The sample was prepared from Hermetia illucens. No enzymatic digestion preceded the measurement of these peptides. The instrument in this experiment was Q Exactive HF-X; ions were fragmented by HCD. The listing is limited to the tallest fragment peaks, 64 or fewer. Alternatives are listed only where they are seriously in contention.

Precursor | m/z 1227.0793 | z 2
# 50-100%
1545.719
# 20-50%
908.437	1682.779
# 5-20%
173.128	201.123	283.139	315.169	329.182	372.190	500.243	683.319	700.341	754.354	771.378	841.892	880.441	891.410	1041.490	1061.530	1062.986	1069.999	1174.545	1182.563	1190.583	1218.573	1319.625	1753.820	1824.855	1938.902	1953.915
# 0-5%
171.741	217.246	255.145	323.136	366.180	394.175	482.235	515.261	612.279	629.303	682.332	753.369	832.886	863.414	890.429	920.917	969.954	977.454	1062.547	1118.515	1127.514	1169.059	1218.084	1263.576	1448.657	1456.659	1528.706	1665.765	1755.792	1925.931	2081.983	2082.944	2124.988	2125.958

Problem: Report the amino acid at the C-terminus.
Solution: Alanine, written A.

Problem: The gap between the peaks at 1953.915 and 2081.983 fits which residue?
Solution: The step is 128.068; glutamine (Q) has residue mass 128.059 and matches it.

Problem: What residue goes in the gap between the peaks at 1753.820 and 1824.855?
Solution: Spacing 71.035 -> alanine (A), residue mass 71.037.

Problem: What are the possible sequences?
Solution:
1) SLQWNAAHPEEEREYIQGPGAA | 0.99

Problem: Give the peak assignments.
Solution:
173.128  a2
201.123  b2
283.139  int QGP
315.169  y4
329.182  b3
372.190  y5
500.243  y6
515.261  b4
612.279  b5-NH3
629.303  b5
682.332  b6-H2O
683.319  b6-NH3
700.341  b6
753.369  b7-H2O
754.354  b7-NH3
771.378  b7
832.886  y15-H2O++
841.892  y15++
880.441  a8
890.429  b8-H2O
891.410  b8-NH3
908.437  b8
920.917  b15++
969.954  y18++
977.454  b16++
1041.490  b17++
1061.530  y10
1062.986  y19++
1069.999  b18++
1118.515  b19++
1174.545  y21-H2O++
1182.563  b21++
1190.583  y11
1218.084  precursor-H2O++
1218.573  precursor-NH3++
1263.576  b11
1319.625  y12
1448.657  y13
1528.706  y14-NH3
1545.719  y14
1665.765  y15-NH3
1682.779  y15
1753.820  y16
1824.855  y17
1938.902  y18
1953.915  b16
2081.983  b17
2124.988  y19

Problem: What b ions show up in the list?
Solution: b2, b3, b4, b5, b6, b7, b8, b11, b15, b16, b17, b18, b19 and b21.

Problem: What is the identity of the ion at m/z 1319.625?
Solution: mz=1319.625; ion=y12; description=the last 12 residues (EEREYIQGPGAA), charge 1+